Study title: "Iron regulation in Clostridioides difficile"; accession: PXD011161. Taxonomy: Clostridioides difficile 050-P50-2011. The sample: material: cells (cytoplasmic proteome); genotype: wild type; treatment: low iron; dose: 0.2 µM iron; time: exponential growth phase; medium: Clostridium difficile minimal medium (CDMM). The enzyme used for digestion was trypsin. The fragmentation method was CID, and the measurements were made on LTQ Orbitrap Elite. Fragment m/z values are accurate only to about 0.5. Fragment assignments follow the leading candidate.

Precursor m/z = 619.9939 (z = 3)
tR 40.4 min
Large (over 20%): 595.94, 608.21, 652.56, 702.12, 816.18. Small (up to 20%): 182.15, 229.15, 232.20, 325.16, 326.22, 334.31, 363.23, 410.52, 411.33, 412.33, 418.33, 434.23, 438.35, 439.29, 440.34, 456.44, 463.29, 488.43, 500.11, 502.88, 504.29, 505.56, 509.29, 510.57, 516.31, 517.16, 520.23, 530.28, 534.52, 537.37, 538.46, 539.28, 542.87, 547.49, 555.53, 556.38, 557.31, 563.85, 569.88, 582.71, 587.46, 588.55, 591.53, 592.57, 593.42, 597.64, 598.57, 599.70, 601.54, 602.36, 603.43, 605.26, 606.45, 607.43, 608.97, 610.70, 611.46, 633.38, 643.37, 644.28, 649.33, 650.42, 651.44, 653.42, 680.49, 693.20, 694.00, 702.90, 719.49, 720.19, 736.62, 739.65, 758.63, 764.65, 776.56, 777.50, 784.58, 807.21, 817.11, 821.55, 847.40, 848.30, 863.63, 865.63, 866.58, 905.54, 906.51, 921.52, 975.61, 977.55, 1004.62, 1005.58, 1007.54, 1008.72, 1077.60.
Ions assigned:
363.23 → y3
649.33 → y6
975.61 → y9
488.43 → y9 2+
595.94 → y11 2+
652.56 → y12 2+
702.12 → y13 2+
758.63 → y14 2+
816.18 → y15 2+
439.29 → b4-NH3
650.42 → b6-H2O
739.65 → b14-H2O 2+
440.34 → b4-NH3 iso1
Top hit: QVDIVINTPTKGNDSTR, near certain, 99%
Mods: none
Precursor error: +0.4 ppm
Matched intensity: 48%
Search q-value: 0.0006
Neutral mass: 1856.960 Da